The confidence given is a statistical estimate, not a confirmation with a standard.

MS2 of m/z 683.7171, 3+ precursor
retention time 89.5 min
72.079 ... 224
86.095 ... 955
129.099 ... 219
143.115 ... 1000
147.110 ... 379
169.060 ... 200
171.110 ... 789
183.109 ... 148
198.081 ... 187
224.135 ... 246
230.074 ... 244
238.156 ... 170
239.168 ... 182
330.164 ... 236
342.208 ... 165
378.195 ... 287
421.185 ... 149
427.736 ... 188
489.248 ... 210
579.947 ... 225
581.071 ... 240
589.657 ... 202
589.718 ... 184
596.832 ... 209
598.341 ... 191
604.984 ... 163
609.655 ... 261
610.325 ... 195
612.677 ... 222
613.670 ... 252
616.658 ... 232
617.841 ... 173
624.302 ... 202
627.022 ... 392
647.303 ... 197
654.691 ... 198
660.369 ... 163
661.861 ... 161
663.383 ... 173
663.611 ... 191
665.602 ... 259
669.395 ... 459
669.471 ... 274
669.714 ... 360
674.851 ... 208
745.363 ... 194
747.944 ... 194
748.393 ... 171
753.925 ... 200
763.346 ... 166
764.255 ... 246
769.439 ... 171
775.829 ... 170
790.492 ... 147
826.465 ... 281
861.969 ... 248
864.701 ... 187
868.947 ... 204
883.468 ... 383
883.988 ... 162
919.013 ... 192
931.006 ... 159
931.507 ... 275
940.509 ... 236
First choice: none found
Observed mass: 2048.129 Da

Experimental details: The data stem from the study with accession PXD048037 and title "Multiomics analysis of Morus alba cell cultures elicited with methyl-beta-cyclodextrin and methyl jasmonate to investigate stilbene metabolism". The sample was obtained from Morus alba. Experimental condition: material: suspension culture cells; extract: total protein, phenol extraction, tryptic digest. The protease here was trypsin. Data were collected with CID fragmentation on 6550 iFunnel Q-TOF LC/MS.